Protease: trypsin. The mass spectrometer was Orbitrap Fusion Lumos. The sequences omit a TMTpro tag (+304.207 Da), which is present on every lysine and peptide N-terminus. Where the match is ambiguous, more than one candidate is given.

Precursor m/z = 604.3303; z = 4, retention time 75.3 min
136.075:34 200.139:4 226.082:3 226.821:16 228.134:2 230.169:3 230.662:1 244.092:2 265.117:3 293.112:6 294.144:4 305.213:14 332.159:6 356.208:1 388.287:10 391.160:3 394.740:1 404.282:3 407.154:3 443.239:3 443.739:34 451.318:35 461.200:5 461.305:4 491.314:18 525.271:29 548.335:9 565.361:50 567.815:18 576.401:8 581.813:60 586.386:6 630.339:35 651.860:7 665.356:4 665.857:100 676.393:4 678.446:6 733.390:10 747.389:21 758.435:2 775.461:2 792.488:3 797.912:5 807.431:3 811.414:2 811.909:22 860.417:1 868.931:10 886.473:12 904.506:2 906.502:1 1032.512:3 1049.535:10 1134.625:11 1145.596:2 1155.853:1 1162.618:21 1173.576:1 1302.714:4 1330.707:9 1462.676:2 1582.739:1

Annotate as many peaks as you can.
b8++	665.857
b6++	581.813
y2	565.361
y1	451.318
b7++	630.339
imm(Y)	136.075
b4++	443.739
b5++	525.271
b10++	811.909
b6	1162.618
b9++	747.389
cleaved tag	305.213
b4	886.473
a6	1134.625
b5	1049.535
b11++	868.931
y2-NH3	548.335
b8	1330.707
internal YE	293.112
internal PAY	332.159
y3	678.446
internal PAYE	461.200
a8	1302.714
internal NL-CO	200.139
internal EN-H2O	226.082
internal YE-CO	265.117
y4	792.488
internal YEN	407.154
b5-NH3	1032.512
internal EN	244.092
internal NL	228.134
b6-NH3	1145.596
y4-NH3	775.461
y5-NH3	904.506
b11-NH3++	860.417

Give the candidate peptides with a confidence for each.
1. RYFDYIPAYENLNK	0.99

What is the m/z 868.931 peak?
m/z 868.931 is assigned as b11++, that is, the first 11 residues (RYFDYIPAYEN), charge 2+.

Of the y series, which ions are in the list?
y1, y2, y3 and y4.